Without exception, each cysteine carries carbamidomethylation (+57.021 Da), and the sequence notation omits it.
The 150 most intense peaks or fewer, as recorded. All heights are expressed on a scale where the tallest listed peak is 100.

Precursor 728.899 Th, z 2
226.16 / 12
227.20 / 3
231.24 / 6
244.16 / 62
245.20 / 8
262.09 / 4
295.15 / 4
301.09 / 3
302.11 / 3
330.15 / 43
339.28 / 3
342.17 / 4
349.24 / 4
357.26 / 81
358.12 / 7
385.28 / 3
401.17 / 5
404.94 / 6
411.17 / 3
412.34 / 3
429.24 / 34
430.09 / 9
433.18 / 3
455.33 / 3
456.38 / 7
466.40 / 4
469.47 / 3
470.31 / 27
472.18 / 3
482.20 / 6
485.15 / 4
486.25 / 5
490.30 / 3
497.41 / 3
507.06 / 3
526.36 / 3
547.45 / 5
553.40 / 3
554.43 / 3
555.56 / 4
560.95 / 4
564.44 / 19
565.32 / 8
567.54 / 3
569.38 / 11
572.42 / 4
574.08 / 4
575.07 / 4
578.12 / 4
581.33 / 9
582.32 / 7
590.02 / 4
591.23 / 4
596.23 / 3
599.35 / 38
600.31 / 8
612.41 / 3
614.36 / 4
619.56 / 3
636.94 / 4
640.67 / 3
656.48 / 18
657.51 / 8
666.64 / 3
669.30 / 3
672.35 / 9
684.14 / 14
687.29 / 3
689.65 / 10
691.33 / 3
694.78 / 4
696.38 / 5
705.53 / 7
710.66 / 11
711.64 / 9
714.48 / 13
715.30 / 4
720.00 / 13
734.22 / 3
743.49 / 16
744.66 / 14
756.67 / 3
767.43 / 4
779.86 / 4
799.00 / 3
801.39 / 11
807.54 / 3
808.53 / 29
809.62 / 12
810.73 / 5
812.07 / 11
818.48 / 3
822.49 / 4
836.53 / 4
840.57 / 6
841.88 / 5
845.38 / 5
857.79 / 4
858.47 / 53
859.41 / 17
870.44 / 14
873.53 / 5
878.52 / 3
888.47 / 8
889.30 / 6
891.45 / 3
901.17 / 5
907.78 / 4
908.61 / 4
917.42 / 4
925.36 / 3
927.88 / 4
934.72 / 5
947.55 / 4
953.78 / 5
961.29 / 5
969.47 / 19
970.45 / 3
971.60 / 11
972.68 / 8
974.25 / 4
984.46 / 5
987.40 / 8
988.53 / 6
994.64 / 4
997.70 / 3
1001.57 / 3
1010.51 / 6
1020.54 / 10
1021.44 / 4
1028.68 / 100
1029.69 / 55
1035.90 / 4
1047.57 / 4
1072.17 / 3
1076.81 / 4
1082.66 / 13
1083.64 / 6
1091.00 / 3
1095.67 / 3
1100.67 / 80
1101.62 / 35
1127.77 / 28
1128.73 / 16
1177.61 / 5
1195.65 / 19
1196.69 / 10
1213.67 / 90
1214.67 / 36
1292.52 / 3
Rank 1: DDVVGLDSSVILPK (0.99)
Modifications: none
Chemical formula: C64H109N15O23
Share of listed intensity explained: 69%
Protein: Glycine--tRNA ligase (glyQS, U1GP05)
Protein's organism: Cutibacterium granulosum
Assignments: 226.16 = y2-H2O | 244.16 = y2 | 330.15 = b3 | 339.28 = y3-H2O | 357.26 = y3 | 358.12 = y3 isotope | 411.17 = b4-H2O | 429.24 = b4 | 430.09 = b4 isotope | 470.31 = y4 | 486.25 = b5 | 564.44 = y11^2 | 569.38 = y5 | 581.33 = b6-H2O | 599.35 = b6 | 600.31 = b6 isotope | 656.48 = y6 | 657.51 = y6 isotope | 696.38 = b7-H2O | 714.48 = b7 | 715.30 = b7 isotope | 720.00 = precursor-H2O^2 | 743.49 = y7 | 801.39 = b8 | 858.47 = y8 | 859.41 = y8 isotope | 870.44 = b9-H2O | 888.47 = b9 | 889.30 = b9 isotope | 969.47 = b10-H2O | 970.45 = b10-H2O isotope | 971.60 = y9 | 972.68 = y9 isotope | 987.40 = b10 | 988.53 = b10 isotope | 1028.68 = y10 | 1029.69 = y10 isotope | 1082.66 = b11-H2O | 1083.64 = b11-H2O isotope | 1100.67 = b11 | 1101.62 = b11 isotope | 1127.77 = y11 | 1128.73 = y11 isotope | 1195.65 = b12-H2O | 1196.69 = b12-H2O isotope | 1213.67 = b12 | 1214.67 = b12 isotope

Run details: Sample: Cutibacterium granulosum DSM 20700. The protease used was trypsin. Instrument used: Orbitrap Fusion Lumos. Fragmentation used: CID. Low-resolution MS/MS; allow 0.5 m/z on fragment masses.